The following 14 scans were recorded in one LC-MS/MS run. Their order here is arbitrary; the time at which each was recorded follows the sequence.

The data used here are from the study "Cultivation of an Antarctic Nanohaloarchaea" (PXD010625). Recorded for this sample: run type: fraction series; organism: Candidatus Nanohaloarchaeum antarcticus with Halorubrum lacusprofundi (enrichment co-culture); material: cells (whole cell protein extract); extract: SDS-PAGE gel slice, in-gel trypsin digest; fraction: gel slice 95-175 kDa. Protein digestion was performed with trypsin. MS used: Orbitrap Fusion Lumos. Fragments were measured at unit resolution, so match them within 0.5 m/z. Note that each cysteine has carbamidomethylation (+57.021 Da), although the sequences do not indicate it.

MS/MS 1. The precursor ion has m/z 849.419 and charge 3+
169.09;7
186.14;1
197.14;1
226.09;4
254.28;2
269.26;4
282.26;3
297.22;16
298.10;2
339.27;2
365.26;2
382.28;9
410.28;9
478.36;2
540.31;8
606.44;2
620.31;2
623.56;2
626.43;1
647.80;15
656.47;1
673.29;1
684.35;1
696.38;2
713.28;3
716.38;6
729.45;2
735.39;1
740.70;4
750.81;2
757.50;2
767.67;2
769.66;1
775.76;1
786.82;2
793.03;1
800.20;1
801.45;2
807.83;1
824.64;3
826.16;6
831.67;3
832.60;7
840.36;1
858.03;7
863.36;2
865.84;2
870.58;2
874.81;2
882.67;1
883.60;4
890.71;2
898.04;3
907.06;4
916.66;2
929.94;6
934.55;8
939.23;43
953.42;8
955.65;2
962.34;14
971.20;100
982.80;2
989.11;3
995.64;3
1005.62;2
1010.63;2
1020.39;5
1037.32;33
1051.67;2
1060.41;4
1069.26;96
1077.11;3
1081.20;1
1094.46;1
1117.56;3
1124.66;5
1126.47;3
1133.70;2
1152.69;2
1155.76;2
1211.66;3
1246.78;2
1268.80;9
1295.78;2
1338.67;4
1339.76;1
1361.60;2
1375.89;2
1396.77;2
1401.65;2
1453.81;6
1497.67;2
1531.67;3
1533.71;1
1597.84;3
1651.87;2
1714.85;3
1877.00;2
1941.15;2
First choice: GAPAIPVPEGGM[Oxidation]GGAGGSGGEQRPPQAK
Certainty: 99%
Alternatives: none found
Identified fragments:
- 226.09: b(3)
- 269.26: a(4)
- 297.22: b(4)
- 382.28: a(5)
- 410.28: b(5)
- 540.31: y(5)
- 647.80: y(21)+++
- 713.28: y(23)+++
- 740.70: b(18)++
- 824.64: y(7)
- 832.60: b(9)
- 858.03: y(19)++
- 953.42: y(8)
- 962.34: y(21)-H2O++ or y(21)-NH3++
- 971.20: y(21)++
- 1010.63: y(9)
- 1020.39: y(22)++
- 1069.26: y(23)++
- 1211.66: y(12)
- 1268.80: y(13)
- 1396.77: y(15)
- 1453.81: y(16)
- 1714.85: y(19)
Elution time: 27.2 minutes

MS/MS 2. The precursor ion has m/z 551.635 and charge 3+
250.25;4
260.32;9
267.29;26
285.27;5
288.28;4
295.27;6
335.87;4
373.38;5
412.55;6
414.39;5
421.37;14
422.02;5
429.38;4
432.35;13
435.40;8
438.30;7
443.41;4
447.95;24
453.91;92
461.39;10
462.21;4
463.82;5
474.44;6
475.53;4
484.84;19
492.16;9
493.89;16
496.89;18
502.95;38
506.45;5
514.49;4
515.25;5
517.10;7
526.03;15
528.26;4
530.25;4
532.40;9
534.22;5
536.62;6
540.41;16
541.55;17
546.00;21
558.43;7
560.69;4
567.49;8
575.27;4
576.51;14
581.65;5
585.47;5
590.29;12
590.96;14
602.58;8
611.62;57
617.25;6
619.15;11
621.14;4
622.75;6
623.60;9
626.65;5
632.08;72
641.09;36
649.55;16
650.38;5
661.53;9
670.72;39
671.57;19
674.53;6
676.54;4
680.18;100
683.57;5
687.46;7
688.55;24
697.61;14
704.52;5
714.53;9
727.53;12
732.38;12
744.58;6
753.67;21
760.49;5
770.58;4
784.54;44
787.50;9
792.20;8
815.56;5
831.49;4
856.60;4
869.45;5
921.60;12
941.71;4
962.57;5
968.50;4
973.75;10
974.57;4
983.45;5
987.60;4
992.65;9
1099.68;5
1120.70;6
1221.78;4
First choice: FFHTQAHGGPVTLLK
Certainty: 99%
Alternatives: none found
Identified fragments:
- 260.32: y(2)
- 267.29: b(4)++ or a(2)
- 295.27: b(2)
- 373.38: y(3)
- 432.35: b(3)
- 435.40: b(7)++
- 453.91: y(13)+++
- 461.39: y(9)++
- 463.82: b(8)++
- 474.44: y(4)
- 492.16: b(9)++
- 502.95: y(14)+++ or b(14)+++
- 515.25: b(4)-H2O
- 546.00: parent-H2O+++
- 590.29: b(11)++
- 602.58: y(12)-H2O++
- 611.62: y(12)++
- 632.08: b(12)-H2O++
- 641.09: b(12)++
- 670.72: y(6)
- 671.57: y(6) M+1
- 680.18: y(13)++
- 688.55: b(13)-H2O++
- 697.61: b(13)++
- 727.53: y(7)
- 732.38: b(6)
- 753.67: y(14)++
- 784.54: y(8)
- 869.45: b(7)
- 921.60: y(9)
- 983.45: b(9)
- 992.65: y(10)
- 1120.70: y(11)
- 1221.78: y(12)
Elution time: 29.1 minutes

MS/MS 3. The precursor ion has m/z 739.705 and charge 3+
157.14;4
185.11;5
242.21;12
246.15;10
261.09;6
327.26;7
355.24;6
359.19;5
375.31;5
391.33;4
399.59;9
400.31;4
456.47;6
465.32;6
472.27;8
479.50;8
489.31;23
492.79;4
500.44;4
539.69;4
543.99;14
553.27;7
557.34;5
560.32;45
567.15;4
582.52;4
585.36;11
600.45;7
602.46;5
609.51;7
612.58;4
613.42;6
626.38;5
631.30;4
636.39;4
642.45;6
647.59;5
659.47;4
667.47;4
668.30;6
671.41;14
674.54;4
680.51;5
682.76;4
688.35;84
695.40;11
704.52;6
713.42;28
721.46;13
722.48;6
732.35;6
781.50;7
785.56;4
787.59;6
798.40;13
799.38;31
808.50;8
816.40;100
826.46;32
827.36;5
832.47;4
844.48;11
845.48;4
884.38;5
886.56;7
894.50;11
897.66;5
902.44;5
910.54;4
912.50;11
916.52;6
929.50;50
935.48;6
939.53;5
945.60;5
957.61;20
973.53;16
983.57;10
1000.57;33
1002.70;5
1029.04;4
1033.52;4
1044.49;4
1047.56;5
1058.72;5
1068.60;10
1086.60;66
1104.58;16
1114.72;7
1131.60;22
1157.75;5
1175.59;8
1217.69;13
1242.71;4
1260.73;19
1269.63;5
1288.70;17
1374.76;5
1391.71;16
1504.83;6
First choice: IAGITEQIMEMALQQANEAR
Certainty: 99%
Alternatives: none found
Identified fragments:
- 185.11: b(2)
- 242.21: b(3)
- 246.15: y(2)
- 327.26: a(4)
- 355.24: b(4)
- 375.31: y(3)
- 465.32: y(8)++
- 472.27: y(4)-NH3
- 489.31: y(4)
- 543.99: b(10)++
- 560.32: y(5)
- 585.36: b(6)
- 609.51: b(11)++
- 671.41: y(6)-NH3
- 688.35: y(6)
- 695.40: b(7)-H2O
- 713.42: b(7)
- 798.40: y(7)-H2O
- 799.38: y(7)-NH3
- 816.40: y(7)
- 826.46: b(8)
- 827.36: b(8) M+1
- 912.50: y(8)-NH3
- 929.50: y(8)
- 939.53: b(9)-H2O
- 957.61: b(9)
- 983.57: y(9)-NH3
- 1000.57: y(9)
- 1068.60: b(10)-H2O
- 1086.60: b(10)
- 1131.60: y(10)
- 1217.69: b(11)
- 1260.73: y(11)
- 1288.70: b(12)
- 1391.71: y(12)
- 1504.83: y(13)
Elution time: 42.8 minutes

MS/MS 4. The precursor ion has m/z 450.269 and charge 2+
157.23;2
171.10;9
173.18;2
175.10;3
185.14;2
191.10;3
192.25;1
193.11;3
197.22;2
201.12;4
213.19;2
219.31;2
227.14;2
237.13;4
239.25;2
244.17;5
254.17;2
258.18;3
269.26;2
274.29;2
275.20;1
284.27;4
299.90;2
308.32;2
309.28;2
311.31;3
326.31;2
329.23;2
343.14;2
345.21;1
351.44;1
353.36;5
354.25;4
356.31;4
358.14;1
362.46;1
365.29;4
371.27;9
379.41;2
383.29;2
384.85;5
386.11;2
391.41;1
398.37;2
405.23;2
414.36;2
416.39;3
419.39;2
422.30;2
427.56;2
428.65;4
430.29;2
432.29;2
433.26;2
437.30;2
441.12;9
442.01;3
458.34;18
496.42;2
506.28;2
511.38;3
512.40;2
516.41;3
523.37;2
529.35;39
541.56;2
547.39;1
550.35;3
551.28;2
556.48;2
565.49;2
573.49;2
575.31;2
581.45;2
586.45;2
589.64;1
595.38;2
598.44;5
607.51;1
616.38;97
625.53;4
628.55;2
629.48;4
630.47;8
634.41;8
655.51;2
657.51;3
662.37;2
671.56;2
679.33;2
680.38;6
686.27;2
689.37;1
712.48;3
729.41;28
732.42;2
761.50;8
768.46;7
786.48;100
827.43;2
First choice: IGLSASPVR
Certainty: 99%
Alternatives: none found
Identified fragments:
- 171.10: b(2)
- 175.10: y(1)
- 274.29: y(2)
- 284.27: b(3)
- 371.27: y(3) or b(4)
- 441.12: parent-H2O++
- 458.34: y(4)
- 529.35: y(5)
- 616.38: y(6)
- 729.41: y(7)
- 768.46: y(8)-H2O
- 786.48: y(8)
Elution time: 27.6 minutes

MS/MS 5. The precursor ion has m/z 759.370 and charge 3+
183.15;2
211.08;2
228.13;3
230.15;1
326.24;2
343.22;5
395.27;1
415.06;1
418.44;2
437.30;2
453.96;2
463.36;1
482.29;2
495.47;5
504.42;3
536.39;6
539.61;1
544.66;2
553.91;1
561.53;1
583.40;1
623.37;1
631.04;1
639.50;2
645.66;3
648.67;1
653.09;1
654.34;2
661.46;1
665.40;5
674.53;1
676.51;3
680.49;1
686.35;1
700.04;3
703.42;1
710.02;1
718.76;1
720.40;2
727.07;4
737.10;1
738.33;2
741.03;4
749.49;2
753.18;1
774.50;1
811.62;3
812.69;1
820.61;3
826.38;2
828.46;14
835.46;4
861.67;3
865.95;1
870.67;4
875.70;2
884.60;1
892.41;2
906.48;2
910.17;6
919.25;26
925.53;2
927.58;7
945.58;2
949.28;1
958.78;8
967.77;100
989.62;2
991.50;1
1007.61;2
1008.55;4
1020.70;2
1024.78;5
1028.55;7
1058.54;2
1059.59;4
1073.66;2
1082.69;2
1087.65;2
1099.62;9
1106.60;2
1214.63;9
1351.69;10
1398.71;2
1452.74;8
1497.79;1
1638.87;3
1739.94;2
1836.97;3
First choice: LNDPPTWTHDATVYEVYVR
Certainty: 99%
Alternatives: none found
Identified fragments:
- 228.13: b(2)
- 326.24: b(3)-NH3
- 343.22: b(3)
- 536.39: y(4)
- 645.66: y(16)+++
- 665.40: y(5)
- 676.51: y(11)++
- 727.07: y(12)++
- 828.46: y(6)
- 870.67: y(14)++
- 910.17: y(15)-H2O++
- 919.25: y(15)++
- 925.53: b(8)
- 927.58: y(7)
- 967.77: y(16)++
- 1028.55: y(8)
- 1099.62: y(9)
- 1214.63: y(10)
- 1351.69: y(11)
- 1452.74: y(12)
- 1638.87: y(13)
- 1739.94: y(14)
- 1836.97: y(15)
Elution time: 34.1 minutes

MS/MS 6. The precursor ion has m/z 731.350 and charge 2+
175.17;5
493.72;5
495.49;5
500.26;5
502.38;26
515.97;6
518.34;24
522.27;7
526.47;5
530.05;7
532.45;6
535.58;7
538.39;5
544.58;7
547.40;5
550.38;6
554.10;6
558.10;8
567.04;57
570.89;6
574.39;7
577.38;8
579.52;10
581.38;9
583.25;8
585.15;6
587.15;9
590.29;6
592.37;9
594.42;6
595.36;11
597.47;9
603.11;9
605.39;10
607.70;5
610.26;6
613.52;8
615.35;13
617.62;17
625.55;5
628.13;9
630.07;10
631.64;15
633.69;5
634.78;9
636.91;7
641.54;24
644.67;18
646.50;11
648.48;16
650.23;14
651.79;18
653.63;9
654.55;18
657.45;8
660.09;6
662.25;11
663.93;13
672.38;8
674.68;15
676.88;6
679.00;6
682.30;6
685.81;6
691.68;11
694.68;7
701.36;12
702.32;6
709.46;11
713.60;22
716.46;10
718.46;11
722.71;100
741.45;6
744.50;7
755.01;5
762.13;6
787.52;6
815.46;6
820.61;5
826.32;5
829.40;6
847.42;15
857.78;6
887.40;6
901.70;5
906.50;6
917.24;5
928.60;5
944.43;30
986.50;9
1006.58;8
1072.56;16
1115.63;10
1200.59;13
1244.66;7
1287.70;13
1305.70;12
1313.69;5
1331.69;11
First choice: LSEEREAEQQSR
Certainty: 99%
Alternatives: none found
Identified fragments:
- 175.17: y(1)
- 500.26: y(4)-H2O
- 502.38: y(8)++
- 518.34: y(4)
- 567.04: y(9)++
- 615.35: b(5)
- 701.36: y(6)-NH3
- 702.32: y(6)-NH3 M+1
- 718.46: y(6)
- 722.71: parent-H2O++
- 744.50: b(6)
- 815.46: b(7)
- 829.40: y(7)-H2O
- 847.42: y(7)
- 944.43: b(8)
- 986.50: y(8)-NH3
- 1072.56: b(9)
- 1200.59: b(10)
- 1244.66: y(10)-NH3
- 1287.70: b(11)
Elution time: 19.7 minutes

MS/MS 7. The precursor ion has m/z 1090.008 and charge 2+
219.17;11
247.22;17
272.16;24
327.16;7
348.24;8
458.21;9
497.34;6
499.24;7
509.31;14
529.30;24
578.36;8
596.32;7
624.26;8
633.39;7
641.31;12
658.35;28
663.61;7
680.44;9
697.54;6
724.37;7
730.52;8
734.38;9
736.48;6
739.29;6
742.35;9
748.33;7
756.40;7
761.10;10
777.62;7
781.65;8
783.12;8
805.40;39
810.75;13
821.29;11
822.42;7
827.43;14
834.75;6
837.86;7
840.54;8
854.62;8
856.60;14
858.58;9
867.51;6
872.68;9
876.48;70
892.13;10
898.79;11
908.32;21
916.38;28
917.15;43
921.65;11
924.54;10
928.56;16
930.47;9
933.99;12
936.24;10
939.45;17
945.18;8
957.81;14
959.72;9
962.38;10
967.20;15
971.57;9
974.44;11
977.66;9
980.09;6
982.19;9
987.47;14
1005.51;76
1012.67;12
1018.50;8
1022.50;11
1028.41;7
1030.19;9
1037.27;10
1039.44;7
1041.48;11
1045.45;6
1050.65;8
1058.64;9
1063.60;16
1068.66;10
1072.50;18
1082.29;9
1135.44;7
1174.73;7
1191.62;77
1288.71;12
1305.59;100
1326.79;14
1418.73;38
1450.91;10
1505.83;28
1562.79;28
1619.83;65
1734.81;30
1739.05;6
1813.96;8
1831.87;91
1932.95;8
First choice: VFTPDGGSLNWEAFEAGEPR
Certainty: 99%
Alternatives: none found
Identified fragments:
- 219.17: a(2)
- 247.22: b(2)
- 272.16: y(2)
- 348.24: b(3)
- 458.21: y(4)
- 529.30: y(5)
- 596.32: y(10)++
- 641.31: y(6)-NH3
- 658.35: y(6)
- 805.40: y(7)
- 856.60: b(9)-H2O
- 876.48: y(8)
- 916.38: y(17)++
- 967.20: y(18)++
- 971.57: b(10)-NH3
- 987.47: y(9)-H2O
- 1005.51: y(9)
- 1174.73: b(11)
- 1191.62: y(10)
- 1305.59: y(11)
- 1418.73: y(12)
- 1505.83: y(13)
- 1562.79: y(14)
- 1619.83: y(15)
- 1734.81: y(16)
- 1813.96: y(17)-H2O
- 1831.87: y(17)
- 1932.95: y(18)
Elution time: 37.5 minutes

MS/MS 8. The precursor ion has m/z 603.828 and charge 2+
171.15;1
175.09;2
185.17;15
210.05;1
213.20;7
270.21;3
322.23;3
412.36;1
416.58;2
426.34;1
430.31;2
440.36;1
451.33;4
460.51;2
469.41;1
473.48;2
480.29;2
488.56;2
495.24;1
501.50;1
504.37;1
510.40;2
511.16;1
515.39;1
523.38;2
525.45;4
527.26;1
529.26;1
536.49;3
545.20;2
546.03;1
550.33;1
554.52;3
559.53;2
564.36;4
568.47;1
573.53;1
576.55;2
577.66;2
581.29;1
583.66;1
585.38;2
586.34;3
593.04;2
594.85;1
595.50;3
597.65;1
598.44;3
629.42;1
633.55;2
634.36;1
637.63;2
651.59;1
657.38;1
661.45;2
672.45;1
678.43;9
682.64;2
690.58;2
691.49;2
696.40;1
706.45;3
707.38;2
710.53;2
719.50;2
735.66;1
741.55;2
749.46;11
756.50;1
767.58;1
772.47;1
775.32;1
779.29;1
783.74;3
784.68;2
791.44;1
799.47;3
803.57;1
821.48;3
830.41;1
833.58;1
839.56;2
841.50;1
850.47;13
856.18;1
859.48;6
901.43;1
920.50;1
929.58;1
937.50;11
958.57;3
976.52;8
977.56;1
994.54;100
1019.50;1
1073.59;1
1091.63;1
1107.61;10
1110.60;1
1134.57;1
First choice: VLGSTANLEFR
Certainty: 99%
Alternatives: none found
Identified fragments:
- 185.17: a(2)
- 213.20: b(2)
- 270.21: b(3)
- 322.23: y(2)
- 451.33: y(3)
- 554.52: y(10)++
- 564.36: y(4)
- 678.43: y(5)
- 749.46: y(6)
- 850.47: y(7)
- 937.50: y(8)
- 976.52: y(9)-H2O
- 977.56: y(9)-H2O M+1
- 994.54: y(9)
- 1107.61: y(10)
Elution time: 31.1 minutes

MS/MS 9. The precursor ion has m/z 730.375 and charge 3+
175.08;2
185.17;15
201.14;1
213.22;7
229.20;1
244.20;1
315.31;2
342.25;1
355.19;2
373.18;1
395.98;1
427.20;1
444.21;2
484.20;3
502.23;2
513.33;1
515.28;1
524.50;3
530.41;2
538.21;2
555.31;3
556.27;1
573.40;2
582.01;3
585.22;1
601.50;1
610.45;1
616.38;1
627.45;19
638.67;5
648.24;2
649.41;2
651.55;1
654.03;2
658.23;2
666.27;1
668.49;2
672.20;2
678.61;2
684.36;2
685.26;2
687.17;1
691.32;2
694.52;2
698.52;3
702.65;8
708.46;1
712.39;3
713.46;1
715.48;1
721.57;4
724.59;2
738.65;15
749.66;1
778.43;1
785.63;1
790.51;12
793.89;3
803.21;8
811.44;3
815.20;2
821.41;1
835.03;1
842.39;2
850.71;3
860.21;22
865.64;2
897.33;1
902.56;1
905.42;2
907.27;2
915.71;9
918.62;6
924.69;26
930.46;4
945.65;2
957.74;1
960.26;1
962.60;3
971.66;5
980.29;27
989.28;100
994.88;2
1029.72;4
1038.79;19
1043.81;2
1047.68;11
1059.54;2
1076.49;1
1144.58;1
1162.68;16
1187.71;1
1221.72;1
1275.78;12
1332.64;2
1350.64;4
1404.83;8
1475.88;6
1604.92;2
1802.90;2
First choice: LVEENEAEIDEKYPNLKR
Certainty: 99%
Alternatives: none found
Identified fragments:
- 185.17: a(2)
- 213.22: b(2)
- 524.50: y(8)++
- 530.41: y(4)
- 582.01: y(9)++
- 627.45: y(5)
- 638.67: y(10)++
- 702.65: y(11)++
- 738.65: y(12)++
- 790.51: y(6)
- 793.89: y(13)-H2O++
- 803.21: y(13)++
- 860.21: y(14)++
- 915.71: y(15)-H2O++
- 918.62: y(7)
- 924.69: y(15)++
- 980.29: y(16)-H2O++
- 989.28: y(16)++
- 1038.79: y(17)++
- 1047.68: y(8)
- 1162.68: y(9)
- 1275.78: y(10)
- 1404.83: y(11)
- 1475.88: y(12)
- 1604.92: y(13)
Elution time: 26.9 minutes

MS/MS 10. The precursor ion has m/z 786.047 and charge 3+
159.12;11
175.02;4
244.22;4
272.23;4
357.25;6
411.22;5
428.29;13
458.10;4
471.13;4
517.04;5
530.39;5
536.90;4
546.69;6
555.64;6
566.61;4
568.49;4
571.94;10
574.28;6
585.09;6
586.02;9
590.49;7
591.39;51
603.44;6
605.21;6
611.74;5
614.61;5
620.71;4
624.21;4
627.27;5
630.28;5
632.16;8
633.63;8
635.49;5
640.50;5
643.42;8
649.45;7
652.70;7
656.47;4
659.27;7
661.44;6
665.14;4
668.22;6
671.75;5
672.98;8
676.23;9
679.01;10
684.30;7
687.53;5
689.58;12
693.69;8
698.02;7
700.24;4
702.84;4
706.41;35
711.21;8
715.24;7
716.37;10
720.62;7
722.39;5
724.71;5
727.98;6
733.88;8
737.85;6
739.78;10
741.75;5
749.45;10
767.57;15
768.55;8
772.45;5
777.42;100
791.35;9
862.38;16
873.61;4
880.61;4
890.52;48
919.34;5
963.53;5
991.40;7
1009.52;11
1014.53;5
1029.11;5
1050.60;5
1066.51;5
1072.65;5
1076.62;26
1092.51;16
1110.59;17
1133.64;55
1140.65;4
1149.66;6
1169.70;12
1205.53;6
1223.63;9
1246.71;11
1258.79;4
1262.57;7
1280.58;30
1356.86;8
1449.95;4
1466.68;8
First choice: TEKGEMDAFTLGWIADYPGVR
Certainty: 99%
Alternatives: none found
Identified fragments:
- 159.12: imm. W
- 428.29: y(4)
- 591.39: y(5)
- 676.23: b(6)
- 706.41: y(6)
- 733.88: b(13)++
- 777.42: y(7)
- 791.35: b(7)
- 862.38: b(8)
- 890.52: y(8)
- 1009.52: b(9)
- 1076.62: y(9)
- 1092.51: b(10)-H2O
- 1110.59: b(10)
- 1133.64: y(10)
- 1223.63: b(11)
- 1246.71: y(11)
- 1280.58: b(12)
- 1466.68: b(13)
Elution time: 39.5 minutes

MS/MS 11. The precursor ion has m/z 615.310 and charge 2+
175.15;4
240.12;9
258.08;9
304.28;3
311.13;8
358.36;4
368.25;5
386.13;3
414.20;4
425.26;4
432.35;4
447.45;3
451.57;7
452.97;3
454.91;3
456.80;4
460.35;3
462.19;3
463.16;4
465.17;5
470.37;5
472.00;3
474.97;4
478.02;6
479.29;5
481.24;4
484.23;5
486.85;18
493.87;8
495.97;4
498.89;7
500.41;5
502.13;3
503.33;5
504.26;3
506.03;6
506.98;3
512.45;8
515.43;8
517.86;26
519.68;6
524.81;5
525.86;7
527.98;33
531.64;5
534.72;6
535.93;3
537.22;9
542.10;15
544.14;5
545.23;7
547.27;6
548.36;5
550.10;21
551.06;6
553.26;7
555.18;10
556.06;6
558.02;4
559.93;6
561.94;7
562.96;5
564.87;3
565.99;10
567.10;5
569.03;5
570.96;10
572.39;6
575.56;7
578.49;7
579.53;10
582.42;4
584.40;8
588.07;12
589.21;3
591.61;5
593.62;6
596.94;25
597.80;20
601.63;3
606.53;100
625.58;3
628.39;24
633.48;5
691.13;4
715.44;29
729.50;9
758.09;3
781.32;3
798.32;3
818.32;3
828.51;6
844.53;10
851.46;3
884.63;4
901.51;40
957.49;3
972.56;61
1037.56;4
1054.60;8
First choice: EQAGESPVKER
Certainty: 99%
Alternatives: none found
Identified fragments:
- 175.15: y(1)
- 240.12: b(2)-H2O
- 258.08: b(2)
- 304.28: y(2)
- 311.13: b(3)-H2O
- 368.25: b(4)-H2O
- 386.13: b(4)
- 432.35: y(3)
- 486.85: y(9)++
- 584.40: b(6)-H2O
- 606.53: parent-H2O++
- 628.39: y(5)
- 715.44: y(6)
- 781.32: b(8)-NH3
- 798.32: b(8)
- 844.53: y(7)
- 901.51: y(8)
- 972.56: y(9)
- 1037.56: b(10)-H2O
Elution time: 19.6 minutes

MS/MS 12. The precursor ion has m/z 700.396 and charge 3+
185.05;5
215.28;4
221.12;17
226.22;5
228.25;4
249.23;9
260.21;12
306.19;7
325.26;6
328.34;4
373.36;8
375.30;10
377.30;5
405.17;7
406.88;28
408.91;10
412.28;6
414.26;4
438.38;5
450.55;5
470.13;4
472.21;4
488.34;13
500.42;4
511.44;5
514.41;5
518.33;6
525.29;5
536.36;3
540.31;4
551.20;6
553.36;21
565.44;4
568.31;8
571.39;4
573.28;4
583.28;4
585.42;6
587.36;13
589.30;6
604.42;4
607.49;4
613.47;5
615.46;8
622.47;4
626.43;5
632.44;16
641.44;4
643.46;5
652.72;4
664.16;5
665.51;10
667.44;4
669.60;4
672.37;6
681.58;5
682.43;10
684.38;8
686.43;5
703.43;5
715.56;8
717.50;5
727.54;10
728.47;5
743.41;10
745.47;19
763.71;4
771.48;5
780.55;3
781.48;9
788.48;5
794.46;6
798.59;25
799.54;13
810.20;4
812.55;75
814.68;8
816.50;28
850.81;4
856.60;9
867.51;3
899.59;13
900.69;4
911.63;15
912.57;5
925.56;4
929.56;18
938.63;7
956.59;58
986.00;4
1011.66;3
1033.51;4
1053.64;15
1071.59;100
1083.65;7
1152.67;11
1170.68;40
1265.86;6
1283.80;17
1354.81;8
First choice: TFGVINLALVDGSPQVLDLK
Certainty: 99%
Alternatives: none found
Identified fragments:
- 221.12: a(2)
- 249.23: b(2)
- 260.21: y(2)
- 306.19: b(3)
- 375.30: y(3)
- 405.17: b(4)
- 406.88: y(7)++
- 408.91: b(8)++
- 488.34: y(4)
- 518.33: b(5)
- 536.36: y(10)++
- 587.36: y(5)
- 632.44: b(6)
- 715.56: y(6)
- 727.54: b(7)-H2O
- 745.47: b(7)
- 798.59: b(8)-H2O
- 799.54: b(8)-H2O M+1
- 812.55: y(7)
- 816.50: b(8)
- 899.59: y(8)
- 900.69: y(8) M+1
- 911.63: b(18)-H2O++ or b(9)-H2O
- 929.56: b(9)
- 956.59: y(9)
- 1011.66: b(10)-NH3
- 1053.64: y(10)-H2O
- 1071.59: y(10)
- 1152.67: y(11)-H2O
- 1170.68: y(11)
- 1283.80: y(12)
- 1354.81: y(13)
Elution time: 42.4 minutes

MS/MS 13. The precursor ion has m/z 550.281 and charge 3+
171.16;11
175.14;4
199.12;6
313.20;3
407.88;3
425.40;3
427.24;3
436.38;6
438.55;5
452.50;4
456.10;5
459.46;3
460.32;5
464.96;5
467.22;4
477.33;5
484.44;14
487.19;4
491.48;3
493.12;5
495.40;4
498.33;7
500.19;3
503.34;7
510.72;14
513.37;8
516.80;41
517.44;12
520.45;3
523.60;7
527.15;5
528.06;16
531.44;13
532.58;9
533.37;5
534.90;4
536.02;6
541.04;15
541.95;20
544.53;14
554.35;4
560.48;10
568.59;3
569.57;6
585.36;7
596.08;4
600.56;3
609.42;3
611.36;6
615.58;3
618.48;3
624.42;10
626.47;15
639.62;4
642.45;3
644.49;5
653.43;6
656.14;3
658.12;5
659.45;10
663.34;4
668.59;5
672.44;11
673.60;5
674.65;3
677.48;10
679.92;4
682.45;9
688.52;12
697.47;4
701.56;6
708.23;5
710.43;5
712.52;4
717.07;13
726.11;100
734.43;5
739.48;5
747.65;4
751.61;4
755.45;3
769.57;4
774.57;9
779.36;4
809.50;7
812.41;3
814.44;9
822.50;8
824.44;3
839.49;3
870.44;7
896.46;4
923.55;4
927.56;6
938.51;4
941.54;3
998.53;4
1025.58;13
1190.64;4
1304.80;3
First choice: TPPTNLSEHSGPGLNK
Certainty: 99%
Alternatives: none found
Identified fragments:
- 171.16: a(2)
- 199.12: b(2)
- 484.44: y(14)+++
- 513.37: y(10)++
- 516.80: y(15)+++
- 544.53: parent-H2O+++
- 585.36: y(6)
- 624.42: b(6)
- 672.44: y(7)
- 673.60: y(7) M+1
- 677.48: y(13)++
- 717.07: y(14)-H2O++
- 726.11: y(14)++
- 774.57: y(15)++
- 809.50: y(8)
- 938.51: y(9)
- 1025.58: y(10)
Elution time: 24.4 minutes

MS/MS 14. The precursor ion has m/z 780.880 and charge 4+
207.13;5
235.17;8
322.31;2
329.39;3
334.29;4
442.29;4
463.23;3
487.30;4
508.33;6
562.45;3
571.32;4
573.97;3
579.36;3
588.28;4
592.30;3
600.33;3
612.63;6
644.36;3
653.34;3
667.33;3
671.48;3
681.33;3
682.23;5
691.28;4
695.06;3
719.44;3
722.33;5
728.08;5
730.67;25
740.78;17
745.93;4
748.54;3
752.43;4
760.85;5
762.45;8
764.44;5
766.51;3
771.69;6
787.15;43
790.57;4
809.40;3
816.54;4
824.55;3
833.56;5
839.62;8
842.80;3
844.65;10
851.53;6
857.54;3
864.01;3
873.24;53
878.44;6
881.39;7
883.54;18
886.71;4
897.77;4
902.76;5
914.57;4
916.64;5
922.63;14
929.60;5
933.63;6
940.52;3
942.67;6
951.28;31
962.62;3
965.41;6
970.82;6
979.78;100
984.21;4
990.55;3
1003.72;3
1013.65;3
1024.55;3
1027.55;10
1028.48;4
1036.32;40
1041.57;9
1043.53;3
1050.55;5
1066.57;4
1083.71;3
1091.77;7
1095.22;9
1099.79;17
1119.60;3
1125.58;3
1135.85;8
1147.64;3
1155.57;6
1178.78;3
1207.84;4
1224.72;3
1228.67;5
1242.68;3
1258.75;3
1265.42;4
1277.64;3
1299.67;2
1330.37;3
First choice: AYVEEDGSAQLGGVGDLPSERVEALEHHR
Certainty: 99%
Alternatives: none found
Identified fragments:
- 207.13: a(2)
- 235.17: b(2)
- 334.29: b(3)
- 463.23: b(4)
- 592.30: b(5)
- 730.67: y(12)++
- 762.45: y(6)
- 764.44: b(7)
- 787.15: y(13)++
- 844.65: y(14)++
- 851.53: b(8)
- 873.24: y(15)++
- 922.63: y(16)++
- 951.28: y(17)++
- 979.78: y(18)++
- 990.55: y(8)
- 1036.32: y(19)++
- 1050.55: b(10)
- 1099.79: y(20)++
- 1277.64: b(13)
Elution time: 31.0 minutes